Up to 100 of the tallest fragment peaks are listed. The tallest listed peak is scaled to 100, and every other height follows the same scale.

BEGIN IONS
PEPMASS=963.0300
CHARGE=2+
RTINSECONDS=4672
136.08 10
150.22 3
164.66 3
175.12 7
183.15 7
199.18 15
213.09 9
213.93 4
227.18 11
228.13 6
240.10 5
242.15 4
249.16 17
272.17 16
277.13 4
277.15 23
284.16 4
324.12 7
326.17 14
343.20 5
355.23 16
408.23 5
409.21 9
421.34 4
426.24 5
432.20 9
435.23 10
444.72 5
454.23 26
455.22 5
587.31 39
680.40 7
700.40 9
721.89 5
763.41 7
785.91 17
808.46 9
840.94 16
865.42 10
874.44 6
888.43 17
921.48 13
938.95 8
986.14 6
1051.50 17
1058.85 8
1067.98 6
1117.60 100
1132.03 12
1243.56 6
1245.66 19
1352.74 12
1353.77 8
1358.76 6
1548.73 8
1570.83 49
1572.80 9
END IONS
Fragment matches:
y10	1117.60
y14	1570.83
int LQPD	454.23
int LY	277.15
y11	1245.66
y14^2	785.91
int LY-CO	249.16
y15-H2O^2	840.94
y2	272.17
b3	355.23
a2	199.18
int PDL	326.17
y8	921.48
b2	227.18
imm(Y)	136.08
y3	435.23
int PD	213.09
b7	808.46
y6	763.41
b6	680.40
y1	175.12
y12	1358.76
int LQ	242.15
int PVS	284.16
Candidate: LLQPDLQPVSASQLYPR [firm, 99%]
PTMs: none; Formula: C87H141N23O26; Explained intensity: 61%; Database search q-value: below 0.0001; Protein match: Dynactin subunit 4 (Dctn4, Q8CBY8); Location: 256-272; Precursor neutral mass: 1924.045 Da; Residues the ladder does not order: P4-D5, P8-V9, S10-A11, S12-L14

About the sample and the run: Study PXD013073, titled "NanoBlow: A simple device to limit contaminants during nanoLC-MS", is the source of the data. The material is from Mus musculus. Sample conditions: material: brain tryptic digest; dose: 100 ng peptide injected. Protein cleavage by trypsin. Mass spectrometer Q Exactive, fragmentation HCD.